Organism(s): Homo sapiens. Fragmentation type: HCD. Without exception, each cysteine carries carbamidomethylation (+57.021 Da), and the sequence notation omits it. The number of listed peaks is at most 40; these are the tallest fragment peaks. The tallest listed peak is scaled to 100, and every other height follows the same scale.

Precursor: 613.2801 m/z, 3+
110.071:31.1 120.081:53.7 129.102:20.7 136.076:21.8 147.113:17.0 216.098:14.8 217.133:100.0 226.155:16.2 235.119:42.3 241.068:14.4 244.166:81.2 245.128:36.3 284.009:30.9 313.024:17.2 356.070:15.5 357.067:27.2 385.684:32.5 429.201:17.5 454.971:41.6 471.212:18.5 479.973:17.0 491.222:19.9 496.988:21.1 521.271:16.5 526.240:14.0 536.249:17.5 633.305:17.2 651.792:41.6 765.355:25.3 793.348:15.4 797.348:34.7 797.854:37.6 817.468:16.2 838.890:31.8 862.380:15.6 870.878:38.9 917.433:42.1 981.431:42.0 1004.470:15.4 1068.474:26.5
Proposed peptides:
1. PFGSFPHSPTM(ox)DNYPK, 0.99
Precursor error: +2.4 ppm
Intensity explained: 77%
Protein match: Early growth response protein 1 (EGR1, P18146)
Position in protein: 19-34
Order not fixed by the main ion series: G3-F5, P9-D12, N13-Y14
Interpreted peaks: 110.07: H immonium; 120.08: F immonium; 129.10: y1-H2O; 136.08: Y immonium; 147.11: y1; 217.13: a2; 226.16: y2-H2O; 235.12: int. PH; 244.17: y2; 245.13: b2; 385.68: b7^2; 429.20: b8^2; 491.22: y8^2; 521.27: y4; 536.25: b5; 633.31: b6; 651.79: y11^2; 765.36: y14-CH4SO^2; 797.35: y14^2; 797.85: y14^2 M+1; 838.89: y15-CH4SO^2; 862.38: y15-NH3^2; 870.88: y15^2; 917.43: y8-CH4SO; 981.43: y8; 1004.47: y9-CH4SO; 1068.47: y9